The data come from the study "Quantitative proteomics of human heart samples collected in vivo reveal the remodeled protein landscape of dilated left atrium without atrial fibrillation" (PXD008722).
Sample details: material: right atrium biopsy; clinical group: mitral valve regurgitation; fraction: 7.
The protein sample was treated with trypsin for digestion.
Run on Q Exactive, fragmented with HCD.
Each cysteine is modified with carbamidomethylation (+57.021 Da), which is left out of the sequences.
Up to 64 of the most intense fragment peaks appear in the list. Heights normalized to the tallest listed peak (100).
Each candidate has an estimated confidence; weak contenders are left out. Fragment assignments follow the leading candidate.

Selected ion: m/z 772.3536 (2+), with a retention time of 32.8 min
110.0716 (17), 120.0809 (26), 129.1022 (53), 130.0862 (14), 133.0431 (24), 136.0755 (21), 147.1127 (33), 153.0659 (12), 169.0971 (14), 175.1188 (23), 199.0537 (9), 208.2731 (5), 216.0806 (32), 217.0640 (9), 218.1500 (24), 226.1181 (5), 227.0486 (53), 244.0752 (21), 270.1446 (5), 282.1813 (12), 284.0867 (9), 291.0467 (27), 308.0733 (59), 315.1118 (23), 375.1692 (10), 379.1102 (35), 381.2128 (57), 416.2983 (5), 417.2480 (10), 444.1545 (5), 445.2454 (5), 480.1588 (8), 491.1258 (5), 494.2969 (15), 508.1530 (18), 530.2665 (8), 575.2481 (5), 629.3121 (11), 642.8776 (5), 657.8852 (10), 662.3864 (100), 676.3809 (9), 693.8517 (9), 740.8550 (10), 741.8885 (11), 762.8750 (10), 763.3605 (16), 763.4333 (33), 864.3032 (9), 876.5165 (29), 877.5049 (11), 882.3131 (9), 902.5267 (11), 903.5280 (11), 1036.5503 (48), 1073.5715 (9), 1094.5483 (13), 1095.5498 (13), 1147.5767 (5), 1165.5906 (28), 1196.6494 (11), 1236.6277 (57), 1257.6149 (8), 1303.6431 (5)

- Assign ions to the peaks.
  147.1127 -> y1 +K, 218.1500 -> y2 +A, 381.2128 -> y3 +Y, 494.2969 -> y4 +I, 662.3864 -> y6 +PA, 763.4333 -> y7 +T, 876.5165 -> y8 +L, 1036.5503 -> y9 +C, 1165.5906 -> y10 +E, 1236.6277 -> y11 +A, 308.0733 -> b2 +CM[Oxidation], 379.1102 -> b3 +A, 508.1530 -> b4 +E, 882.3131 -> b7 +CLT, 129.1022 -> y1-H2O, 130.0862 -> y1-NH3, 1147.5767 -> y10-H2O, 244.0752 -> b2-CH4SO, 315.1118 -> b3-CH4SO, 444.1545 -> b4-CH4SO, 864.3032 -> b7-H2O, 133.0431 -> a1, 480.1588 -> a4, 169.0971 -> int PA, 270.1446 -> int TPA, 282.1813 -> int PAI, 375.1692 -> int CLT, 445.2454 -> int PAIY, 136.0755 -> Y immonium

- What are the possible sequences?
  CM[Oxidation]AECLTPAIYAK, probability 99%

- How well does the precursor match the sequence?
  A theoretical m/z of 772.3513 puts the error at +3.0 ppm.

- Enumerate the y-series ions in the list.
  y1, y2, y3, y4, y6, y7, y8, y9, y10 and y11.

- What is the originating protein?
  Creatine kinase S-type, mitochondrial (CKMT2, P17540), residues 63 to 75.

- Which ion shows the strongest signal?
  m/z 662.3864 is y6: the last 6 residues (PAIYAK), charge 1+.